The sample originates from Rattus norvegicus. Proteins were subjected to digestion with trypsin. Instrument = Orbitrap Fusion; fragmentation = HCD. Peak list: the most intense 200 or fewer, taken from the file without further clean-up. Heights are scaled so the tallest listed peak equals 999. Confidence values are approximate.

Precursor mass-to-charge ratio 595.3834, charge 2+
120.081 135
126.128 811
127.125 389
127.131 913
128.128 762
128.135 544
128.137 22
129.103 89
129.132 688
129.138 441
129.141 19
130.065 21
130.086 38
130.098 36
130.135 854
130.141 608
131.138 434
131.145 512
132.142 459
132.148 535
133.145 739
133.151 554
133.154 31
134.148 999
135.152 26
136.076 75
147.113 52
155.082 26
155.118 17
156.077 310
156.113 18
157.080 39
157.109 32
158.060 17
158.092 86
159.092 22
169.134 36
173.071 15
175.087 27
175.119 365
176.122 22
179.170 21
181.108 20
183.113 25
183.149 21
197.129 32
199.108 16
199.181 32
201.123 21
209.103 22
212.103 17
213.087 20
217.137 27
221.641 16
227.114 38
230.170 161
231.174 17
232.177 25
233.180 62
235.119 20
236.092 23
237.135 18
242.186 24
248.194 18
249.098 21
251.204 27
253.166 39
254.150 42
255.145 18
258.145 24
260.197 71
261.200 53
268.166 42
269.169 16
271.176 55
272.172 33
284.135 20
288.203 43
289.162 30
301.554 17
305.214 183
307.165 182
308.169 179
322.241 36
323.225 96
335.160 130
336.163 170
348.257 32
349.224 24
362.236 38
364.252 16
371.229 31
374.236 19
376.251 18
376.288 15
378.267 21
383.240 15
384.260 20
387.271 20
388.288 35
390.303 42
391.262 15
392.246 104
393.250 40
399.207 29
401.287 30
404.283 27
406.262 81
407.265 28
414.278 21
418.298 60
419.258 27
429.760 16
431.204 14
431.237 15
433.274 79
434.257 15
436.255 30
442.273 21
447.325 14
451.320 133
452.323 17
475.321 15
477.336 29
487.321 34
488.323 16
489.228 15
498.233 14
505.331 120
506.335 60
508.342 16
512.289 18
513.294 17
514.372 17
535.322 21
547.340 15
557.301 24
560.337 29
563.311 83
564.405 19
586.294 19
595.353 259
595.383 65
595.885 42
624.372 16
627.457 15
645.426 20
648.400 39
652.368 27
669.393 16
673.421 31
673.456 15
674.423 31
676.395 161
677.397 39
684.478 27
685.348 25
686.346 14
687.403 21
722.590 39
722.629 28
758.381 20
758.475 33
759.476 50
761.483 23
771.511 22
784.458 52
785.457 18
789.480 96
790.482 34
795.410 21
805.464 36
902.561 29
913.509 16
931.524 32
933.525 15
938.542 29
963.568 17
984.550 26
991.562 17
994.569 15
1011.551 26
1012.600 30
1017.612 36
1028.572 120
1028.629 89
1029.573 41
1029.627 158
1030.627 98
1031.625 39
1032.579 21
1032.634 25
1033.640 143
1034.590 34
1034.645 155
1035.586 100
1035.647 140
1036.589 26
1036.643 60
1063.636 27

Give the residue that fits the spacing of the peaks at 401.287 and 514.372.
For a gap of 113.085, the match is leucine or isoleucine (L/I), with residue mass 113.084.

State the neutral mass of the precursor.
(m/z − 1.00728) × 2 = 1188.752 Da.

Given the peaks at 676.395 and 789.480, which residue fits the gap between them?
It works out to 113.085, which fits leucine or isoleucine (L/I) (residue mass 113.084).

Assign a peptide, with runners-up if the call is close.
[TMTpro]-NSGIIILR (99%)

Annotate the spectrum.
126.13 = tag reporter, 127.13 = tag reporter, 127.13 = tag reporter, 128.13 = tag reporter, 128.14 = tag reporter, 128.14 = tag reporter, 129.13 = tag reporter, 129.14 = tag reporter, 129.14 = tag reporter, 130.14 = tag reporter, 130.14 = tag reporter, 131.14 = tag reporter, 131.15 = tag reporter, 132.14 = tag reporter, 132.15 = tag reporter, 133.15 = tag reporter, 133.15 = tag reporter, 133.15 = tag reporter, 134.15 = tag reporter, 135.15 = tag reporter, 157.11 = y1-H2O, 158.09 = y1-NH3, 175.12 = y1, 176.12 = y1 13C, 271.18 = y2-NH3, 288.20 = y2, 305.21 = cleaved tag, 384.26 = y3-NH3, 391.26 = a1, 401.29 = y3, 419.26 = b1, 514.37 = y4, 563.31 = b3, 595.38 = p(2+), 595.89 = p(2+) 13C, 627.46 = y5, 648.40 = a4, 676.40 = b4, 677.40 = b4 13C, 684.48 = y6, 761.48 = a5, 771.51 = y7, 789.48 = b5, 790.48 = b5 13C, 902.56 = b6

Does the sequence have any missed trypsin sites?
None were missed.

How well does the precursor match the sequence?
Taking 595.3830 as the calculated m/z, the error equals +0.6 ppm.

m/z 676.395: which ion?
The ion at m/z 676.395 is b4, corresponding to the first 4 residues (NSGI), charge 1+.

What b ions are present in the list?
b1, b3, b4, b5 and b6.